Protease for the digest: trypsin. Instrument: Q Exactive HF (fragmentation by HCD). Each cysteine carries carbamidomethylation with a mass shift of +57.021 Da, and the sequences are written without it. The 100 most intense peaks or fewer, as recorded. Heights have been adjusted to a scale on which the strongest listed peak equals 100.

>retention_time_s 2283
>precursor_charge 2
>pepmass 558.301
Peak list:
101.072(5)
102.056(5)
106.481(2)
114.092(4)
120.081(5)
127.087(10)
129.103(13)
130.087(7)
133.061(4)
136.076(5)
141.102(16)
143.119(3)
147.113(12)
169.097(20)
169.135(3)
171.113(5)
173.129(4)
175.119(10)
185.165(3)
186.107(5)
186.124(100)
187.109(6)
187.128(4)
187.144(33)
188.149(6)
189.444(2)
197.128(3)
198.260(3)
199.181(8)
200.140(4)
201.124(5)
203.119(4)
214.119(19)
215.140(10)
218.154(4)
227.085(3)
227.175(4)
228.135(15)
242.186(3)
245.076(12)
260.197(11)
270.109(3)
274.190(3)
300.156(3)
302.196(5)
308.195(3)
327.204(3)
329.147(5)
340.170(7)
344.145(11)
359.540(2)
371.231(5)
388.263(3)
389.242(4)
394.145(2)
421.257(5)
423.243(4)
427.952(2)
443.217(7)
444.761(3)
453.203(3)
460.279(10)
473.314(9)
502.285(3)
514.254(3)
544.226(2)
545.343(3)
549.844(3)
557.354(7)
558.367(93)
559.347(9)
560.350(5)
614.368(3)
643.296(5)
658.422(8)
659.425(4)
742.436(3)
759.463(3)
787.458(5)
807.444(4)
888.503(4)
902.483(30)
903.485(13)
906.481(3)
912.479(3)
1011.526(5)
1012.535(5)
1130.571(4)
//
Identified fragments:
ion	m/z
y1 +K	147.113
y2 +L	260.197
y3 +E	389.242
y4 +A	460.279
y6 +VV	658.422
y7 +E	787.458
y8 +D	902.483
b2 +NV	214.119
b3 +D	329.147
y1-18	129.103
y1-17	130.087
y2-18	242.186
y3-18	371.231
a2	186.124
int VAE	300.156
int VDE	344.145
int VDEV	443.217
imm(E)	102.056
a2 M+1	187.128
y6 M+1	659.425
y8 M+1	903.485
Assignment: NVDEVVAELK
Estimated probability: 99%
Modifications: none; Chemical formula: C48H82N12O18; Calculated monoisotopic mass: 1114.5870 Da; Bond coverage: 7 of 9; Observed mass: 1114.587 Da